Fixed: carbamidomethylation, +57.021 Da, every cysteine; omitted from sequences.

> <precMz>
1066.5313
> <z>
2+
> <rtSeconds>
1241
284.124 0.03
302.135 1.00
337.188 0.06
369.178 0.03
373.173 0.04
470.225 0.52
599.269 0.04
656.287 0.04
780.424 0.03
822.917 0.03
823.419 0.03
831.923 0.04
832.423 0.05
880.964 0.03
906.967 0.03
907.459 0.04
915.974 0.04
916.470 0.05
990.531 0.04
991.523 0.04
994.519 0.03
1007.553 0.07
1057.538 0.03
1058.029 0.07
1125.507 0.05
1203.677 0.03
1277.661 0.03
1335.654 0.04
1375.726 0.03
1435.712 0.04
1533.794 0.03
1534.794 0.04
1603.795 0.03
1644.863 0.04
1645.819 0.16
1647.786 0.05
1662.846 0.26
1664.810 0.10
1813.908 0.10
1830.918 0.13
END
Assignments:
302.135	y3 +PAD
373.173	y4 +A
470.225	y5 +P
599.269	y6 +E
1125.507	y12
1335.654	y14 +PL
1007.553	b10
1203.677	b12 +PV
1375.726	b14 +GD
1533.794	b16 +SA
1662.846	b17 +E
831.923	b17(2+)
1830.918	b19 +PA
915.974	b19(2+)
284.124	y3-H2O
369.178	b4-NH3
990.531	b10-NH3
1645.819	b17-NH3
822.917	b17-H2O(2+)
823.419	b17-NH3(2+)
1813.908	b19-NH3
906.967	b19-H2O(2+)
907.459	b19-NH3(2+)
1057.538	parent-H2O(2+)
1058.029	parent-NH3(2+)
337.188	internal PAPA
832.423	b17(2+) 13C
916.470	b19(2+) 13C
1534.794	b16 13C
Call: QVTGPADKPLPVGDSAEPAPAD
Reliability: 90%
Could also be: none close
PTMs: none; Intensity explained: 87%; Bond coverage: 8 of 21; Neutral mass: 2131.048 Da; Specificity: one end was not made by the enzyme; Order not shown by the fragments: Q1-K8, P9-L10, P11-V12, G13-D14, S15-A16, P20-D22

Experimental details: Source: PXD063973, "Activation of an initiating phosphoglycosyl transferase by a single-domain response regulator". The sample was prepared from Myxococcus xanthus DK 1622. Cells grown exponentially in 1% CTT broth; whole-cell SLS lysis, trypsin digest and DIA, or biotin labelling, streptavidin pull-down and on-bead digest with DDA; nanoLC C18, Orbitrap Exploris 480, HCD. Protease used: trypsin. MS instrument: Orbitrap Exploris 480 | fragmentation: HCD.